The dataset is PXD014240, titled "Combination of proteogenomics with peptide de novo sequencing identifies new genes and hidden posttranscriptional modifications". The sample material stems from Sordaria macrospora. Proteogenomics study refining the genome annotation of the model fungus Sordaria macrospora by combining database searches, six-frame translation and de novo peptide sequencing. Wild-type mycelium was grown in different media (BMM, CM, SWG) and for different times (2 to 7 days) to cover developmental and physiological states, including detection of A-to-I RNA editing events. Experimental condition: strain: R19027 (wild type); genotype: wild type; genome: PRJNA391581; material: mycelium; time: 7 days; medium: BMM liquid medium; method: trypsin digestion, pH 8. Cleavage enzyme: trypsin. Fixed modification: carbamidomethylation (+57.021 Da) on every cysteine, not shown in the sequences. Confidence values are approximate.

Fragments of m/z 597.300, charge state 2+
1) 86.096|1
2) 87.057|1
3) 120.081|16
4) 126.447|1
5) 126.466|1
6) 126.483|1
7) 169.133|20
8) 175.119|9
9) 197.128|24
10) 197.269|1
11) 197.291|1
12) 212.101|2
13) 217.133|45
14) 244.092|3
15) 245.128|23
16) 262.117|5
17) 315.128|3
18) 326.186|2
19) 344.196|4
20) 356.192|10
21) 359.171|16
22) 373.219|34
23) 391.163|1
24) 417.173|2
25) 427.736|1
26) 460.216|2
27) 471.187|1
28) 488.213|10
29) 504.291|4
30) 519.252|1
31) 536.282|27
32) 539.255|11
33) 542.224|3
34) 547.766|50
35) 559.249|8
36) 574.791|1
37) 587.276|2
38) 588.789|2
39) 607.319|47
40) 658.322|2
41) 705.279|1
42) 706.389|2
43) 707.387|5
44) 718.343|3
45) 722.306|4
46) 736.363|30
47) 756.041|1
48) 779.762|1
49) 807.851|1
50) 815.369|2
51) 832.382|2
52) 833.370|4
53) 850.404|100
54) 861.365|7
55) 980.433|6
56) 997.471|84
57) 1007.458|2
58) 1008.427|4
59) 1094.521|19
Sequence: VPFNEAYPTR [99%]
Modifications: none
Cleavages seen: 8 of 9
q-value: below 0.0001
Protein match: Uncharacterized protein (SMACR_07132, A0A8S8ZXZ3)
Taxon: Sordaria macrospora
Neutral mass: 1192.585 Da
Order not shown by the fragments: P8-T9
Fragment ions: 87.057 Imm-N, 120.081 Imm-F, 169.133 a2, 175.119 y1, 197.128 b2, 217.133 internal PF-CO, 244.092 internal NE, 245.128 internal PF, 262.117 internal FN, 315.128 internal NEA, 326.186 b3-H2O, 344.196 b3, 356.192 y3-NH3, 359.171 internal PFN, 373.219 y3, 391.163 internal FNE, 488.213 internal PFNE, 519.252 y4-NH3, 536.282 y4, 539.255 y9-NH3(2+), 547.766 y9(2+), 559.249 internal PFNEA, 587.276 b5, 588.789 parent-NH3(2+), 607.319 y5, 658.322 b6, 736.363 y6, 833.370 y7-NH3, 850.404 y7, 997.471 y8, 1094.521 y9